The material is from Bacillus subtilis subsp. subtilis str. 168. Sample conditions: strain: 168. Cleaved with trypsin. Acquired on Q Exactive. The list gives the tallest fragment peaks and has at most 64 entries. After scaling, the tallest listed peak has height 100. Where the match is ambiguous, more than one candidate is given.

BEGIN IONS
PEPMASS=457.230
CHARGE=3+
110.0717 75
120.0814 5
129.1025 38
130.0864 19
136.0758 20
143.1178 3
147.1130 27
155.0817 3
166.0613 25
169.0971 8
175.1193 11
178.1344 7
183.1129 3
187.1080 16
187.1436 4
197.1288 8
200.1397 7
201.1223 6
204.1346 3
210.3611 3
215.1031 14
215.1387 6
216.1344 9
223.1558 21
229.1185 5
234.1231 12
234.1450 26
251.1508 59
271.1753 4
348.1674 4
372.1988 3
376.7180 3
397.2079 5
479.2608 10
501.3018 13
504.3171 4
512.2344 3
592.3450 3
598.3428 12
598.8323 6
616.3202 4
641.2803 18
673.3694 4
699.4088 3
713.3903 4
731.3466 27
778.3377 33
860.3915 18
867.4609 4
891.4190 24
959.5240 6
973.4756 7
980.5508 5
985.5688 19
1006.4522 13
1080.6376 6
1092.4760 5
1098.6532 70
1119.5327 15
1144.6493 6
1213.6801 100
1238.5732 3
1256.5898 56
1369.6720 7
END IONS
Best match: LHLDLHDEYSK [0.99]
Mods: none
Formula: C61H92N16O20
Theoretical neutral mass: 1368.6674 Da
Intensity explained: 51%
Cleavages seen: 9 of 10
Observed mass: 1368.668 Da
Stretches of unproven order: D7-E8
Annotated peaks: 110.0717 (H immonium); 251.1508 (b2); 1256.5898 (y10); 129.1025 (y1-H2O); 778.3377 (y6); 147.1130 (y1); 234.1450 (y2); 891.4190 (y7); 223.1558 (a2); 136.0758 (Y immonium); 130.0864 (y1-NH3); 641.2803 (y5); 1119.5327 (y9); 1006.4522 (y8); 479.2608 (b4); 216.1344 (y2-H2O); 1369.6720 (precursor); 973.4756 (b8); 201.1223 (LD-CO internal); 397.2079 (y3); 229.1185 (LD internal); 592.3450 (b5); 1238.5732 (y10-H2O)